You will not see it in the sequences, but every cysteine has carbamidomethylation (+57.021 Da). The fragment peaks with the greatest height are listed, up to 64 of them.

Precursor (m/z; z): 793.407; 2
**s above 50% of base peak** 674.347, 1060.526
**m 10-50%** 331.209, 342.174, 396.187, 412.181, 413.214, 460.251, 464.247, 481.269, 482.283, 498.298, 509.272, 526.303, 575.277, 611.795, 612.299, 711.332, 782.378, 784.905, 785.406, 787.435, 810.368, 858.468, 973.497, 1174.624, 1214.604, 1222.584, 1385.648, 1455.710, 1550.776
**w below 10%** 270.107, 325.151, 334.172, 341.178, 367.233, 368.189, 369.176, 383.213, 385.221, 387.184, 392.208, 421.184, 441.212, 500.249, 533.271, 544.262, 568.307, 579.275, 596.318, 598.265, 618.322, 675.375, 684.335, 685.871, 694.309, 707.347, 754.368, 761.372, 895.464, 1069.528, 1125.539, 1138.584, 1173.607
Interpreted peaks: 331.209 is y3, 460.251 is y4, 575.277 is y5, 674.347 is y6, 787.435 is y7, 858.468 is y8, 973.497 is y9, 1060.526 is y10, 1173.607 is y11, 413.214 is b4, 526.303 is b5, 1455.710 is y14-NH3, 396.187 is b4-NH3, 509.272 is b5-NH3, 711.332 is b7-NH3, 385.221 is a4, 784.905 is prec-NH3++, 342.174 is NNL internal, 387.184 is LSDA internal, 785.406 is prec-NH3++ iso1
Peptide: LANNLSDAIVDEVGR (99%)
Elemental formula: C66H112N20O25 | Backbone bonds with an ion: 9 of 14 | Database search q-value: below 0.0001 | From protein: Uncharacterized protein C167.05 (SPAC167.05, P87132) | Precursor neutral mass: 1584.799 Da | Residues the ladder does not order: L1-N4, V13-R15

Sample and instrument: The origin of the sample is Schizosaccharomyces pombe 927. Conditions of this sample: material: mitochondria; extract: anti-cMyc immunoprecipitate. The digesting enzyme was trypsin. Analysis was carried out on timsTOF Pro.